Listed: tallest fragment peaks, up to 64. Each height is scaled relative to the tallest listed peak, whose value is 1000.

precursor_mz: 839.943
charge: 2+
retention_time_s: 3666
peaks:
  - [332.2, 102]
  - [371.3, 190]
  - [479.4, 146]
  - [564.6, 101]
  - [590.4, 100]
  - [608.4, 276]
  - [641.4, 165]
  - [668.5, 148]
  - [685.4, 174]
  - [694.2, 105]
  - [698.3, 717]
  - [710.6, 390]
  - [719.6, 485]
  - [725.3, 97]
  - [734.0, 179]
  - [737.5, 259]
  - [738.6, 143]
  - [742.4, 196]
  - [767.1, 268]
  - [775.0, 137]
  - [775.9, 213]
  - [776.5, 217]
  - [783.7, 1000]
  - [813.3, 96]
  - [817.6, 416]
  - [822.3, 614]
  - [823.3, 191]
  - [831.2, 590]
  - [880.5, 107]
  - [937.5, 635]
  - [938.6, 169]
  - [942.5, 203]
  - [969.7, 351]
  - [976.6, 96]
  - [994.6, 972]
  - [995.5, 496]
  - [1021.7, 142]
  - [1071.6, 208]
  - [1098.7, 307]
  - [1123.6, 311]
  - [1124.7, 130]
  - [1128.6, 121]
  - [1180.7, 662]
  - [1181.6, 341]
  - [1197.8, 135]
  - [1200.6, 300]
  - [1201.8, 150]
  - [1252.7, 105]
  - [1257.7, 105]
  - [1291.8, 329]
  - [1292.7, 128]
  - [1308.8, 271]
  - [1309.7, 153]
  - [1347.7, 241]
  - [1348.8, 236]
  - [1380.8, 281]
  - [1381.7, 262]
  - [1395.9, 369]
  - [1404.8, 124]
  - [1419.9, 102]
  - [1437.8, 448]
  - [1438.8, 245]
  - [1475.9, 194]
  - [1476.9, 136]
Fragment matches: 332.2 y_2, 371.3 b_3, 479.4 y_3, 590.4 y_4-18, 608.4 y_4, 668.5 b_5-17, 685.4 b_5, 719.6 y_11^2+, 737.5 y_5, 738.6 y_5 isotope, 742.4 b_6, 767.1 b_12^2+, 783.7 y_12^2+, 831.2 p-18^2+, 937.5 y_7, 938.6 y_7 isotope, 942.5 b_8, 994.6 y_8, 995.5 y_8 isotope, 1071.6 b_9, 1180.7 y_9, 1181.6 y_9 isotope, 1200.6 b_10, 1308.8 y_10, 1309.7 y_10 isotope, 1347.7 b_11, 1348.8 b_11 isotope, 1437.8 y_11, 1438.8 y_11 isotope
Top hit: IKEQWGSLEEFK(+57.02)K (confidence 0.50) or IKEQWGSLEEFKK(+57.02) (confidence 0.25)
Same sequence; the site is what is uncertain.

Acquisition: Taxonomy: Staphylococcus aureus subsp. aureus str. Newman. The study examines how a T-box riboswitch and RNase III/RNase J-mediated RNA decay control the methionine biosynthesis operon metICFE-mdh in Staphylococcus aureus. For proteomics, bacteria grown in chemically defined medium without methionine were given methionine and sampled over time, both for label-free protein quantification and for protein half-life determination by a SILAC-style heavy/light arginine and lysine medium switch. The proteins had been digested by trypsin. The data were collected using CID fragmentation. Fragment masses are of low resolution, good to about 0.5 m/z.